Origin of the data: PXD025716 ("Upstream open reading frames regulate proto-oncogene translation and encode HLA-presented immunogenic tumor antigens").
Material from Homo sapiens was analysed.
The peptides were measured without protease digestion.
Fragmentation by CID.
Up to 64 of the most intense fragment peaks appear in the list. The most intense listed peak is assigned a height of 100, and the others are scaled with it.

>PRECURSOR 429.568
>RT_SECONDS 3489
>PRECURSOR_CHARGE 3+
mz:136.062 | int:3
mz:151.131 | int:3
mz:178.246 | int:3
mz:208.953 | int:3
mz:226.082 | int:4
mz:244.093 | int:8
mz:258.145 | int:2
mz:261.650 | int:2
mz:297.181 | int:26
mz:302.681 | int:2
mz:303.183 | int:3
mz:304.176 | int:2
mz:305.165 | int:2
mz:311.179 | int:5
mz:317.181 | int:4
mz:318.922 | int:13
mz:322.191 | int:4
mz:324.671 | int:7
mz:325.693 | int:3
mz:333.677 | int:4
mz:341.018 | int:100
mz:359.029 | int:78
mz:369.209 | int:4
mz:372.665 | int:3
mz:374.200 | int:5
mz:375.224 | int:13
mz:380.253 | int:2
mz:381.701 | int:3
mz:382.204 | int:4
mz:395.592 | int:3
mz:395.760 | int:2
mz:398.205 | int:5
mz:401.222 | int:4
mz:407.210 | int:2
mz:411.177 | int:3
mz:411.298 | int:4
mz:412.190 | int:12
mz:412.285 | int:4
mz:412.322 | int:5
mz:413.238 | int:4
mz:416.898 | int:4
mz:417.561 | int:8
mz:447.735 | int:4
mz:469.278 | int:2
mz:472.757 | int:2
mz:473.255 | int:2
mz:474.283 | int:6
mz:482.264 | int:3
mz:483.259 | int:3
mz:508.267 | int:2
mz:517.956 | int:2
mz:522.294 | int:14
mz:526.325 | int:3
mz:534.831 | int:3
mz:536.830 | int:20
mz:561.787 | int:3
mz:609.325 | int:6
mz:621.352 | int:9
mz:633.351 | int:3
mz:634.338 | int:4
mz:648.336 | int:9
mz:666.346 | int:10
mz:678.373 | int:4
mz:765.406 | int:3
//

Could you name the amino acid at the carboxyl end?
K, lysine.

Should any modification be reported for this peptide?
None to report.

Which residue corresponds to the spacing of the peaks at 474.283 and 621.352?
The gap equals 147.069 and corresponds to phenylalanine (F), which has a residue mass of 147.068.

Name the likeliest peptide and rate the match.
FRIGFGSFVEK
Assignment confidence: 90%
Lower-ranked matches: FRLGFGSFVEK (5%)
I/L variants: identical fragment masses.

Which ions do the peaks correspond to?
y4 at 522.294, y3 at 375.224, y6 at 666.346, y6-H2O at 648.336, b5 at 621.352, y6-H2O²⁺ at 324.671, y5 at 609.325, b4 at 474.283, b5²⁺ at 311.179, y7-H2O²⁺ at 398.205, b7-H2O²⁺ at 374.200, b8-H2O²⁺ at 447.735, y6²⁺ at 333.677, b6 at 678.373, y9-H2O²⁺ at 483.259, b10-H2O²⁺ at 561.787, b7 at 765.406, b2 at 304.176, y7²⁺ at 407.210, y4²⁺ at 261.650, y2-H2O at 258.145, y5²⁺ at 305.165

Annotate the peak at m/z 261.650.
mz=261.650; ion=y4²⁺; description=the last 4 residues (FVEK), charge 2+